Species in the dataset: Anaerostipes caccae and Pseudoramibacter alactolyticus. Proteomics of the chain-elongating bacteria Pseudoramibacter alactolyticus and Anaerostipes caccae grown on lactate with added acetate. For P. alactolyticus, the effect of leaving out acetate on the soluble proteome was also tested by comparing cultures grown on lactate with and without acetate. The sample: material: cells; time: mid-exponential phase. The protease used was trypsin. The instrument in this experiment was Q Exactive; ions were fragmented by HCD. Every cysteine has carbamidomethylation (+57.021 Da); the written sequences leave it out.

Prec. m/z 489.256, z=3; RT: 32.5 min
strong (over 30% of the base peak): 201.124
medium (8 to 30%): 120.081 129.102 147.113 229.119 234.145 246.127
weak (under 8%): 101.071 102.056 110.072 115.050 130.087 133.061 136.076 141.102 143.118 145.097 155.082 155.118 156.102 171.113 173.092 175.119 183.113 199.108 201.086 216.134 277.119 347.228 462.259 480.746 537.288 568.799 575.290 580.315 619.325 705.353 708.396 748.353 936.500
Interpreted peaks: y1 175.119, y4 580.315, y5 708.396, y7 936.500, y9^2 568.799, y10^2 619.325, b2 229.119, a2 201.124, int(TA-CO) 145.097, int(TA-H2O) 155.082, int(TA) 173.092, int(AE) 201.086, immonium E 102.056, immonium Y 136.076
Peptide call: DITAEEVKEIYR [0.99]
Calculated mass: 1464.7460 Da | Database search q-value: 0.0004 | Neutral mass: 1464.746 Da | Residues whose order the peaks leave open: D1-I2, A4-E5, E6-V7, E9-Y11